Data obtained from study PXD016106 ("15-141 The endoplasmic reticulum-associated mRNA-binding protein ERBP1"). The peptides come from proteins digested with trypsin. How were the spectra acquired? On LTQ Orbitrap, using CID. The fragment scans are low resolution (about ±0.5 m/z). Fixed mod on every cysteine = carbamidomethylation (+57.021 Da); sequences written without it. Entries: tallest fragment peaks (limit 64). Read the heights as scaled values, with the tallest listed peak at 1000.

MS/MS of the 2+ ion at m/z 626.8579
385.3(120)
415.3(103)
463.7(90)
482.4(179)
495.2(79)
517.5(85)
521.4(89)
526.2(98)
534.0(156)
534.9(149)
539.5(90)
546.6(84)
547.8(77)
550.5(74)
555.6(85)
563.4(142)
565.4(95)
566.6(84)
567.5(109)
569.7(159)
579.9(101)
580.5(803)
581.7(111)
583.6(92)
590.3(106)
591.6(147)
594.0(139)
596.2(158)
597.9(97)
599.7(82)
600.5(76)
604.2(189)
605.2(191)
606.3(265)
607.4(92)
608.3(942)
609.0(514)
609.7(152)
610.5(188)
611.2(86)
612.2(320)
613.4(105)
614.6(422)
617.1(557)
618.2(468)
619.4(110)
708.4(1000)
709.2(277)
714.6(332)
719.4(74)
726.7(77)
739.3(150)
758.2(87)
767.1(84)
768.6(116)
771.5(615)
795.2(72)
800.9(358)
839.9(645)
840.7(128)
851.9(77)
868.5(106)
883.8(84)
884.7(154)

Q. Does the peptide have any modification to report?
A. No, none.

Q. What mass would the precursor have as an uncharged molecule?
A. 1251.701 Da, which is the difference m/z − 1.00728 multiplied by 2.

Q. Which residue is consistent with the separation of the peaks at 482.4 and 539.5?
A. Difference 57.1, in line with glycine (G) (residue mass 57.0).

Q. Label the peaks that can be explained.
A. y3+ at 385.3; b5+ at 482.4; b6-H2O+ at 521.4; b6+ at 539.5; y6+ at 714.6; b8-H2O+ at 719.4; y7+ at 771.5; b9+ at 868.5; y8+ at 884.7

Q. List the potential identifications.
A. APSLLGPTMLPR (confidence 98%)

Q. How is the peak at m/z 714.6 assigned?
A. The peak at m/z 714.6 belongs to y6+, i.e. the last 6 residues (PTMLPR), charge 1+.

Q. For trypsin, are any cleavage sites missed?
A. Missed sites: 0.

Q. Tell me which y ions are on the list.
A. y3, y6, y7 and y8.

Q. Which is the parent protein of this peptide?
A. ATP-dependent DEAD/H RNA helicase, putative (Tb03.48O8.220, Q582X2), residues 978 to 989.